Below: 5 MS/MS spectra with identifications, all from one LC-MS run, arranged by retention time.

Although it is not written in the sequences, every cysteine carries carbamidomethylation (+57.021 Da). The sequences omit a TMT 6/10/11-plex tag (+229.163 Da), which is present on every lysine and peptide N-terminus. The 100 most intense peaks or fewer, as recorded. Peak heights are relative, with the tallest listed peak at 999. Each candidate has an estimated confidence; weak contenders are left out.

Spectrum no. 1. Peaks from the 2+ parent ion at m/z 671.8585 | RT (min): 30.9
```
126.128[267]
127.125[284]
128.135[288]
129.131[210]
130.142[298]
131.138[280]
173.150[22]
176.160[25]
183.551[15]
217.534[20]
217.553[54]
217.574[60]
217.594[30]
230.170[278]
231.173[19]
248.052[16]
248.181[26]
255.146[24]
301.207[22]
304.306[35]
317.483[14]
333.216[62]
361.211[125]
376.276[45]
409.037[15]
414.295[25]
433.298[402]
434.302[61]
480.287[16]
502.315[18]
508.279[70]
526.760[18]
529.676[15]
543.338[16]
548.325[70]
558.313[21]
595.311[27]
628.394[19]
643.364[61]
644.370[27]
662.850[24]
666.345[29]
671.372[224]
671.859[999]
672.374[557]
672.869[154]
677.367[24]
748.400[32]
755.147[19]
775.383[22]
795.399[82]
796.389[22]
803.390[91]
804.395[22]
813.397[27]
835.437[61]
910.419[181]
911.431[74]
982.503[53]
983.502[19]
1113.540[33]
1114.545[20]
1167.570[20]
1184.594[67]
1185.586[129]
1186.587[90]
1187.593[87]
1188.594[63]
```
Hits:
1) MFSAEN(deam)GK: confident, 99%
Calculated monoisotopic mass: 1341.7004 Da
Share of listed intensity explained: 65%
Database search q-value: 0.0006
Organism: Rattus norvegicus
Fragment annotation: 126.128 tag reporter | 127.125 tag reporter | 128.135 tag reporter | 129.131 tag reporter | 130.142 tag reporter | 131.138 tag reporter | 230.170 tag ion | 231.173 tag ion 13C | 333.216 a1 | 361.211 b1 | 376.276 y1 | 433.298 y2 | 434.302 y2 13C | 480.287 a2 | 508.279 b2 | 548.325 y3 | 595.311 b3 | 662.850 precursor-H2O++ | 666.345 b4 | 671.859 precursor++ | 677.367 y4 | 748.400 y5 | 795.399 b5 | 835.437 y6 | 910.419 b6 | 982.503 y7 | 983.502 y7 13C

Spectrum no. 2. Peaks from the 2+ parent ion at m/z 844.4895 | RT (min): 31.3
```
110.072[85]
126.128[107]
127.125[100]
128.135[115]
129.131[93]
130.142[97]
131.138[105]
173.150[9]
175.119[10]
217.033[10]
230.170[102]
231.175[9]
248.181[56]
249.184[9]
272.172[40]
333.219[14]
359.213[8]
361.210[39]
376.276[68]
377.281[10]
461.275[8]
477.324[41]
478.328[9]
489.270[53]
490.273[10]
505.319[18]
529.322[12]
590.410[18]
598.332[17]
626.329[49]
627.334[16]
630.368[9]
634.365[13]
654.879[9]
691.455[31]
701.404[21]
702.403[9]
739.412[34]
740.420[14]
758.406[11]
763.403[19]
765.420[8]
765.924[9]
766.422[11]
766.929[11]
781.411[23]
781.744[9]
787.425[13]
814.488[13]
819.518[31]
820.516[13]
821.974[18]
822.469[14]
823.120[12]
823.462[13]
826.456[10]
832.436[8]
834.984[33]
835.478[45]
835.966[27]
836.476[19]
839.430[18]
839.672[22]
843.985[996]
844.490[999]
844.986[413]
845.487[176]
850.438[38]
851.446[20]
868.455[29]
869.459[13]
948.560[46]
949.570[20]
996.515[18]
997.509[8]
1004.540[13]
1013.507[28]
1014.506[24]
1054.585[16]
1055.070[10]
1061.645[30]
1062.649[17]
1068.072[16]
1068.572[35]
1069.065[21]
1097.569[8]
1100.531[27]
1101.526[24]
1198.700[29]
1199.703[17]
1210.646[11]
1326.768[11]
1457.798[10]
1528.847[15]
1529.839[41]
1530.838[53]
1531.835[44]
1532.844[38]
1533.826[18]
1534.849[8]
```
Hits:
1) MQHLEQTLTK picked at isotope +1: confident, 99%
Calculated monoisotopic mass: 1685.9540 Da
Share of listed intensity explained: 82%
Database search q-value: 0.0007
Fragment annotation: 110.072 immonium H | 126.128 tag reporter | 127.125 tag reporter | 128.135 tag reporter | 129.131 tag reporter | 130.142 tag reporter | 131.138 tag reporter | 230.170 tag ion | 231.175 tag ion 13C | 333.219 a1 | 361.210 b1 | 376.276 y1 | 377.281 y1 13C | 461.275 a2 | 477.324 y2 | 478.328 y2 13C | 489.270 b2 | 490.273 b2 13C | 590.410 y3 | 598.332 a3 | 626.329 b3 | 627.334 b3 13C | 654.879 y9-H2O++ | 691.455 y4 | 739.412 b4 | 740.420 b4 13C | 819.518 y5 | 820.516 y5 13C | 834.984 precursor-H2O++ | 835.478 precursor-NH3++ | 843.985 precursor++ | 844.490 precursor++ 13C | 844.986 precursor++ 13C2 | 845.487 precursor++ 13C3 | 850.438 b5-H2O | 851.446 b5-H2O 13C | 868.455 b5 | 869.459 b5 13C | 948.560 y6 | 949.570 y6 13C | 996.515 b6 | 1061.645 y7 | 1062.649 y7 13C | 1097.569 b7 | 1198.700 y8 | 1199.703 y8 13C | 1210.646 b8 | 1326.768 y9

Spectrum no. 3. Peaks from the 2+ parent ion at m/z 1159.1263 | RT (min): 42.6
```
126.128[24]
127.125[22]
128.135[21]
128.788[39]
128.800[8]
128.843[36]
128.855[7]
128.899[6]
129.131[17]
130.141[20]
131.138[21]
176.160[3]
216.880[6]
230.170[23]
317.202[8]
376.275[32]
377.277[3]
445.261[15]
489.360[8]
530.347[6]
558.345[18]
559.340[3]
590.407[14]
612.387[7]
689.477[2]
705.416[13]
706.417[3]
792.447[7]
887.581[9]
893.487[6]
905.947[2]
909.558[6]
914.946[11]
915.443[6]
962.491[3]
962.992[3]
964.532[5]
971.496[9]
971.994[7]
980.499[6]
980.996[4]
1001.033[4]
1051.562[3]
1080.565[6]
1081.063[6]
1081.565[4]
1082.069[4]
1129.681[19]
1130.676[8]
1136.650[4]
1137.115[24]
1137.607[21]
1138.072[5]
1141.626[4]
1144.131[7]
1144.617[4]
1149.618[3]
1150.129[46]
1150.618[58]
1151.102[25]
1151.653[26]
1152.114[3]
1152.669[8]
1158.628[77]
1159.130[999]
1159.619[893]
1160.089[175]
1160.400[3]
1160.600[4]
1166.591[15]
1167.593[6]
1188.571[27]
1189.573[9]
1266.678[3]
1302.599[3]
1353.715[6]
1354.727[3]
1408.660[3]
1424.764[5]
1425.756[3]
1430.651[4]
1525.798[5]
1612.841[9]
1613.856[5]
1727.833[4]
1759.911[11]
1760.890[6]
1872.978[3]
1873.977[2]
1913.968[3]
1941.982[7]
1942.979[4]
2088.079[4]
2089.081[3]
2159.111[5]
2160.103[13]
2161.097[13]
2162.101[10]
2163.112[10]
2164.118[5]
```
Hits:
1) SQIFSTASDNQPTVTIK with a sodium ion in place of a proton (+21.982 Da) (unlocalised): probable, 90%
Organism: Rattus norvegicus
Fragment annotation: 126.128 tag reporter | 127.125 tag reporter | 128.135 tag reporter | 129.131 tag reporter | 130.141 tag reporter | 131.138 tag reporter | 230.170 tag ion | 317.202 b1 | 376.275 y1 | 377.277 y1 13C | 445.261 b2 | 489.360 y2 | 530.347 a3 | 558.345 b3 | 590.407 y3 | 689.477 y4 | 705.416 b4 | 706.417 b4 13C | 792.447 b5 | 887.581 y6 | 893.487 b6 | 964.532 b7 | 1001.033 y16++ | 1051.562 b8 | 1129.681 y8 | 1130.676 y8 13C | 1150.129 precursor-H2O++ | 1159.130 precursor++ | 1188.571 b9 | 1189.573 b9 13C | 1266.678 y9 | 1302.599 b10 | 1353.715 y10 | 1354.727 y10 13C | 1424.764 y11 | 1425.756 y11 13C | 1430.651 b11 | 1525.798 y12 | 1612.841 y13 | 1613.856 y13 13C | 1727.833 b14 | 1759.911 y14 | 1872.978 y15 | 1873.977 y15 13C | 1913.968 a16 | 1941.982 b16 | 1942.979 b16 13C

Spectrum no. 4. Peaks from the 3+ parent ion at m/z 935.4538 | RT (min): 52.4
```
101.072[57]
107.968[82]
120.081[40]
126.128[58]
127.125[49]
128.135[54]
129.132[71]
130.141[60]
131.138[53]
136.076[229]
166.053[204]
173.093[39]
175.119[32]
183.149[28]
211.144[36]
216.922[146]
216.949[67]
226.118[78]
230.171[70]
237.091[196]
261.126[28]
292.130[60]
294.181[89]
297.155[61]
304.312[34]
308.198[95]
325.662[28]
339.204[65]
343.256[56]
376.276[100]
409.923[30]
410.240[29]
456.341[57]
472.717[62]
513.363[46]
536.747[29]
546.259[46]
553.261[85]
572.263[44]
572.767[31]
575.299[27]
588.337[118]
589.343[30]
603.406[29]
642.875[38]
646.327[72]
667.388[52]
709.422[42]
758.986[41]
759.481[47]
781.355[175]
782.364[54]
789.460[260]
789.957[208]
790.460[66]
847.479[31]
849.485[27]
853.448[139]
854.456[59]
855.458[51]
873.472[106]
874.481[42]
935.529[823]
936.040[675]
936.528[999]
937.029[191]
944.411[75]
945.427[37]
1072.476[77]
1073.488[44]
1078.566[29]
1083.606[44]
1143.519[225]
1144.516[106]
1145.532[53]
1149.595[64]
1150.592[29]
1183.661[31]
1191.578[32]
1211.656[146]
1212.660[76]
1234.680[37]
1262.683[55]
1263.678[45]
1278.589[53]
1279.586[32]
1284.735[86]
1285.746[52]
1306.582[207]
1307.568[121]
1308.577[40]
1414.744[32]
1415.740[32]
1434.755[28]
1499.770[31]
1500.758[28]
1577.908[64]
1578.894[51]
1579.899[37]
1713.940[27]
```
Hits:
1) YCPMYQAYPPLPYVGEPQALAM(ox): confident, 99%
Calculated monoisotopic mass: 2803.3263 Da
Share of listed intensity explained: 28%
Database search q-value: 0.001
Fragment annotation: 101.072 immonium Q | 126.128 tag reporter | 127.125 tag reporter | 128.135 tag reporter | 129.132 tag reporter | 130.141 tag reporter | 131.138 tag reporter | 136.076 immonium Y | 166.053 y1 | 173.093 y2-CH4SO | 230.171 tag ion | 237.091 y2 | 297.155 int. PQA | 308.198 int. PPL | 410.240 int. PQAL | 546.259 int. PYVGE | 553.261 b2 | 646.327 y6 | 781.355 b4 | 782.364 b4 13C | 944.411 b5 | 1072.476 b6 | 1073.488 b6 13C | 1143.519 b7 | 1144.516 b7 13C | 1191.578 y11 | 1278.589 a8 | 1279.586 a8 13C | 1306.582 b8 | 1434.755 y14-CH4SO

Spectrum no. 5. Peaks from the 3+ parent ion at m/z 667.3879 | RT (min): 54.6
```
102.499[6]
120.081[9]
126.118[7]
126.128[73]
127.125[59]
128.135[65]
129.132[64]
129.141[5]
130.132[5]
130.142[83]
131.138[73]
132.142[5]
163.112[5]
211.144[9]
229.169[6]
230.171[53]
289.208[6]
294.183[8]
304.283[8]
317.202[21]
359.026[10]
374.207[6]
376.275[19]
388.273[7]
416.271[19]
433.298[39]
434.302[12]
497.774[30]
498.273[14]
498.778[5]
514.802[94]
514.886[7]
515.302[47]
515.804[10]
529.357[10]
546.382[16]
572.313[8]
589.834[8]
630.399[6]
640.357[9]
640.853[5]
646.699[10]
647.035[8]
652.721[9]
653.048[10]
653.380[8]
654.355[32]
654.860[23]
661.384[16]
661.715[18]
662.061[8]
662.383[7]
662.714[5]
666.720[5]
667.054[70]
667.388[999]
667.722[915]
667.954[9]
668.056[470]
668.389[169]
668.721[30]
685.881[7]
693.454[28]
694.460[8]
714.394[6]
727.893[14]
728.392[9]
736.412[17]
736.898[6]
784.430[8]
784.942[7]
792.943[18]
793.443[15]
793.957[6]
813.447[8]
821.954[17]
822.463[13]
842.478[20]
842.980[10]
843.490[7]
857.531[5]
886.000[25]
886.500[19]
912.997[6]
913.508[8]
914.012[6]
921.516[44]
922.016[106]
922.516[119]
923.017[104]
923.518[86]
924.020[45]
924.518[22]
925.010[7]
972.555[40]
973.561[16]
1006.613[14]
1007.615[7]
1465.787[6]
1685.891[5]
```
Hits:
1) SVLTGGLDALEFIGK, carrying a sodium ion in place of a proton (+21.982 Da) at an undetermined site: probable, 90%
Fragment annotation: 120.081 immonium F | 126.118 tag reporter | 126.128 tag reporter | 127.125 tag reporter | 128.135 tag reporter | 129.132 tag reporter | 129.141 tag reporter | 130.132 tag reporter | 130.142 tag reporter | 131.138 tag reporter | 132.142 tag reporter 13C | 230.171 tag ion | 289.208 a1 | 317.202 b1 | 376.275 y1 | 388.273 a2 | 416.271 b2 | 433.298 y2 | 434.302 y2 13C | 529.357 b3 | 546.382 y3 | 572.313 y8++ | 630.399 b4 | 661.384 precursor-H2O+++ | 661.715 precursor-H2O+++ 13C | 667.388 precursor+++ | 667.722 precursor+++ 13C | 668.056 precursor+++ 13C2 | 668.389 precursor+++ 13C3 | 685.881 y11++ | 693.454 y4 | 694.460 y4 13C | 727.893 y12-NH3++ | 728.392 y12-NH3++ 13C | 736.412 y12++ | 784.430 y13-NH3++ | 792.943 y13++ | 793.443 y13++ 13C | 842.478 y14++ | 842.980 y14++ 13C | 857.531 b7 | 1006.613 y7 | 1007.615 y7 13C

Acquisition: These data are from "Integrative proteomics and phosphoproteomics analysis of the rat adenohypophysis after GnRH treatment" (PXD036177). In terms of species, the sample is from Rattus norvegicus. The sample: material: adenohypophysis; multiplexed conditions: negative control and GnRH (gonadorelin) treated. For digestion, trypsin was used. The instrument was Q Exactive HF, and the fragmentation method was HCD.